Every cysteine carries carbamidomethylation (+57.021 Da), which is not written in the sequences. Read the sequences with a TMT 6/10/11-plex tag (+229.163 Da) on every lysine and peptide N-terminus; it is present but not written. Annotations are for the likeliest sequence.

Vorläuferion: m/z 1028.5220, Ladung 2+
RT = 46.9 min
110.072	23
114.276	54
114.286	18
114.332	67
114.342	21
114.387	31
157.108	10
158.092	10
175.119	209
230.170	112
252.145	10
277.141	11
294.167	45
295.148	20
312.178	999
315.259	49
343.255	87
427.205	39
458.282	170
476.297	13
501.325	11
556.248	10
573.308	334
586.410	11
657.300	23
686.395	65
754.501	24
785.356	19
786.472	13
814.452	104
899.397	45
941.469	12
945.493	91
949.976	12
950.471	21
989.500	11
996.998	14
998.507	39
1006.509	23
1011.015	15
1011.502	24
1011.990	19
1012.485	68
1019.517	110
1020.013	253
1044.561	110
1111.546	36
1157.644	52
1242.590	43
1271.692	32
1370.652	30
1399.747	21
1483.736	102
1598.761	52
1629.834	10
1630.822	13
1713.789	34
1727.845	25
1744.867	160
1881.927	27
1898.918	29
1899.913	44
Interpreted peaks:
m/z 110.072: immonium H
m/z 157.108: y1-H2O
m/z 158.092: y1-NH3
m/z 175.119: y1
m/z 230.170: cleaved tag
m/z 294.167: y2-H2O
m/z 295.148: y2-NH3
m/z 312.178: y2
m/z 315.259: a1
m/z 343.255: b1
m/z 427.205: y3
m/z 458.282: b2
m/z 556.248: y4
m/z 573.308: b3
m/z 657.300: y5
m/z 686.395: b4
m/z 785.356: y6
m/z 814.452: b5
m/z 899.397: y7
m/z 941.469: b14++
m/z 945.493: b6
m/z 1012.485: y8
m/z 1019.517: prec-H2O++
m/z 1020.013: prec-NH3++
m/z 1044.561: b7
m/z 1111.546: y9
m/z 1157.644: b8
m/z 1242.590: y10
m/z 1271.692: b9
m/z 1370.652: y11
m/z 1399.747: b10
m/z 1483.736: y12
m/z 1598.761: y13
m/z 1629.834: b12
m/z 1713.789: y14
m/z 1727.845: b13-NH3
m/z 1744.867: b13
m/z 1881.927: b14
Potential peptides:
1) IDDLQMVLNQTEDHR: confident, 99%
Elemental formula: C83[13C]4H143N24[15N]O30S
Calculated monoisotopic mass: 2055.0258 Da
Error: +1.8 ppm
Intensity explained: 87%
Backbone bonds with an ion: 14 of 14
From protein: V-type proton ATPase 116 kDa subunit a 1 (Atp6v0a1, P25286)
Organism: Rattus norvegicus
Measured neutral mass: 2055.029 Da

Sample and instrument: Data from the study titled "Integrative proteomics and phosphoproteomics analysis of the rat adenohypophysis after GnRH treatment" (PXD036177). Organism: Rattus norvegicus. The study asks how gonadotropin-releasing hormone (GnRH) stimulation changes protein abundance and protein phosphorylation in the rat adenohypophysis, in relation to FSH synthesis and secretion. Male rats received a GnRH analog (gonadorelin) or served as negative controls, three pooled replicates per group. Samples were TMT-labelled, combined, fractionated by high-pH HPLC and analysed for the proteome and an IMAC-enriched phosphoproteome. Sample details: material: adenohypophysis; multiplexed conditions: negative control and GnRH (gonadorelin) treated. Proteins were proteolysed with trypsin. Fragment spectra were generated by HCD and measured on Q Exactive HF.